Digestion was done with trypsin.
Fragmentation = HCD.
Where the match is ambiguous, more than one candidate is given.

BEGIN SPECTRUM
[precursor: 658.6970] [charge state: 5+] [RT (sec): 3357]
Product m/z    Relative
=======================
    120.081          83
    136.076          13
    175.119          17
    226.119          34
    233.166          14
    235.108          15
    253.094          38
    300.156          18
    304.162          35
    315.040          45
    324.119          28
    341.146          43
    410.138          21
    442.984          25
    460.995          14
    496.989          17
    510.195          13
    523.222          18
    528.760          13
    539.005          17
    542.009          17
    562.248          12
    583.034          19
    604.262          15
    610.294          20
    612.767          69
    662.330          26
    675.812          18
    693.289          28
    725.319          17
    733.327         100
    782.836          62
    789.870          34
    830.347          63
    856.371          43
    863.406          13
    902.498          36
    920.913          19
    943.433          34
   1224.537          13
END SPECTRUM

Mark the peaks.
175.119 y1; 304.162 y2; 562.248 y4; 693.289 y5; 830.347 y6; 943.433 y7; 528.760 y8++; 610.294 y9++; 675.812 y10++; 733.327 y11++; 789.870 y12++; 863.406 y13++; 920.913 y14++; 253.094 b2; 510.195 b4; 1224.537 b10; 612.767 b10++; 725.319 b12++; 782.836 b13++; 856.371 b14++; 226.119 internal PQ; 341.146 internal ENP; 410.138 internal DMY; 523.222 internal IDMY; 120.081 imm. F; 136.076 imm. Y

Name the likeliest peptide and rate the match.
DHQESLDRENPQDFIDMYLLHMEEER - 99%

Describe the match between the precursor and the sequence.
Calculation gives m/z 658.6963, hence an error of +1.0 ppm.